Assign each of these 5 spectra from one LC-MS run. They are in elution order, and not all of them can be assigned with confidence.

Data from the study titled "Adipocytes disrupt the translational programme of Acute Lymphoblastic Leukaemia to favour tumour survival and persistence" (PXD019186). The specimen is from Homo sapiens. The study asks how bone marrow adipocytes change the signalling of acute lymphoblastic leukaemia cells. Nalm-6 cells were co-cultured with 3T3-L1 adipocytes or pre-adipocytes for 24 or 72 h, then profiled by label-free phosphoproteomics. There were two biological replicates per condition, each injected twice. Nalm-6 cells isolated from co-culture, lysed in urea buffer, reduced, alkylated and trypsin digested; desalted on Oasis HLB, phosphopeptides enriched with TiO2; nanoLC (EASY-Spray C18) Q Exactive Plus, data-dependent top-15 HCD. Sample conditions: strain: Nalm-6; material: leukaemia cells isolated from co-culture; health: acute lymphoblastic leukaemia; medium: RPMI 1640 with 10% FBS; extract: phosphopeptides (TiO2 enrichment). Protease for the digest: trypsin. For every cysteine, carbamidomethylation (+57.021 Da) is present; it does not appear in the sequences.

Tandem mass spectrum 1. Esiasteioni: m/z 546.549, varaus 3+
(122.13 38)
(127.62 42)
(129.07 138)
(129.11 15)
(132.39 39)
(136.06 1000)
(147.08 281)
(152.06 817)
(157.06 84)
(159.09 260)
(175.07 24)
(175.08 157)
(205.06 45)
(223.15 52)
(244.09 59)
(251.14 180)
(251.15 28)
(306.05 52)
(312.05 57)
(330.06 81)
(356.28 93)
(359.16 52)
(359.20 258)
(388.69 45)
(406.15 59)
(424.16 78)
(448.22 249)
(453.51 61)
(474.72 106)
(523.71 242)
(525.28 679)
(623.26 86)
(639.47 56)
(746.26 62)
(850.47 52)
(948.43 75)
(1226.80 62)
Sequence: unidentified
Precursor neutral mass: 1636.625 Da

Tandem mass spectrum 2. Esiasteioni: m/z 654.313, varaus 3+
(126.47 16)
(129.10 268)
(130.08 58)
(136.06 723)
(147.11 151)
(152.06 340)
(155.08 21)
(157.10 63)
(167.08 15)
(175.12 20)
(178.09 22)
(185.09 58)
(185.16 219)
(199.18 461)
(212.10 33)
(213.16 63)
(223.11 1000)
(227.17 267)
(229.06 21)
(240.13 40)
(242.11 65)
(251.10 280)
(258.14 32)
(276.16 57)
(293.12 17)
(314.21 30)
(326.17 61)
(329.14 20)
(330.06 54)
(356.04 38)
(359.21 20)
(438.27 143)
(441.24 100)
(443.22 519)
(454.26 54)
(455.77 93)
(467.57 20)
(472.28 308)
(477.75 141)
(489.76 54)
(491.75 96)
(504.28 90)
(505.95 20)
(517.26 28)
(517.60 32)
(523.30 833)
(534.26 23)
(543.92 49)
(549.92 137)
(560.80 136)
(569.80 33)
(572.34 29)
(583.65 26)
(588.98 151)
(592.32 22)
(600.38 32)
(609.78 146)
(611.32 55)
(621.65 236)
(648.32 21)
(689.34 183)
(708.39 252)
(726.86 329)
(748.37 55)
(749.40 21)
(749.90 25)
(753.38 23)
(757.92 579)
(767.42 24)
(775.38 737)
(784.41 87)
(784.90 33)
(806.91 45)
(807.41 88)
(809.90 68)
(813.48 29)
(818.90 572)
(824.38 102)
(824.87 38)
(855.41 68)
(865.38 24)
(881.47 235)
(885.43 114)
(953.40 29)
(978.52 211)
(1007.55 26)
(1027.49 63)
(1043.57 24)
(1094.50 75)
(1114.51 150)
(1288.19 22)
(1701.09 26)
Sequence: HERPAGPGT[Phospho]PPPDSGPLAK
Assignment confidence: good, 85%
Calculated monoisotopic mass: 1959.9204 Da; Bonds covered: 6 of 18; Protein's organism: Homo sapiens; Precursor neutral mass: 1959.917 Da; Residues the ladder does not order: H1-G6, P7-T9, P12-D13, S14-A18
Peak labels: 147.11 = y1 | 572.34 = y6 | 784.41 = y8 | 881.47 = y9 | 441.24 = y9++ | 978.52 = y10 | 489.76 = y10++ | 648.32 = b6 | 129.10 = y1-H2O | 130.08 = y1-NH3 | 314.21 = y3-NH3 | 885.43 = b9-H3PO4 | 443.22 = b9-H3PO4++ | 491.75 = b10-H3PO4++ | 621.65 = p-H3PO4+++

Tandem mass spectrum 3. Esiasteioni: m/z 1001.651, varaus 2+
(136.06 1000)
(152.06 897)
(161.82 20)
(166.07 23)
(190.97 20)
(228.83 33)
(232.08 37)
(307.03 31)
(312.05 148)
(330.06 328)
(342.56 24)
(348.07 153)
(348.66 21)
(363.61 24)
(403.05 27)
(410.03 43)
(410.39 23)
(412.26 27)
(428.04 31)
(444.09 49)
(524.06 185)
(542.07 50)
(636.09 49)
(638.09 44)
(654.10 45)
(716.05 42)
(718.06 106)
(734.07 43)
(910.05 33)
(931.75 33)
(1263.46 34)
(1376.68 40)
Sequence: no peptide assigned
Precursor neutral mass: 2001.287 Da

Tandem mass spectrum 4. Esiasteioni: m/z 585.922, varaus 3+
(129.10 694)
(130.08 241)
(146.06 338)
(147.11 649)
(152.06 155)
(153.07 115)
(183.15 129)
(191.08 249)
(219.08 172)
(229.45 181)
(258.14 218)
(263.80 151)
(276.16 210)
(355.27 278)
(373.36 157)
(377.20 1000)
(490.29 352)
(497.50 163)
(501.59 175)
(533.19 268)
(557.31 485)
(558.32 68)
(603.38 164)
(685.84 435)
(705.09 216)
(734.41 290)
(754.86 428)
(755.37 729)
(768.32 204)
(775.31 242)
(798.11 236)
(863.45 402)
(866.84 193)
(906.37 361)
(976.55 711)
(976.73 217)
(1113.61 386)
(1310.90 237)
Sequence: unassigned
Precursor neutral mass: 1754.744 Da

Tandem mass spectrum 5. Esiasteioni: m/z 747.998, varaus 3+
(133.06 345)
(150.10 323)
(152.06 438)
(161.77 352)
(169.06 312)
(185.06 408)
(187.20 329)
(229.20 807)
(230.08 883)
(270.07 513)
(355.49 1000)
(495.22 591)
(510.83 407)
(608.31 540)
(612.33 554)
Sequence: no confident match
Precursor neutral mass: 2240.972 Da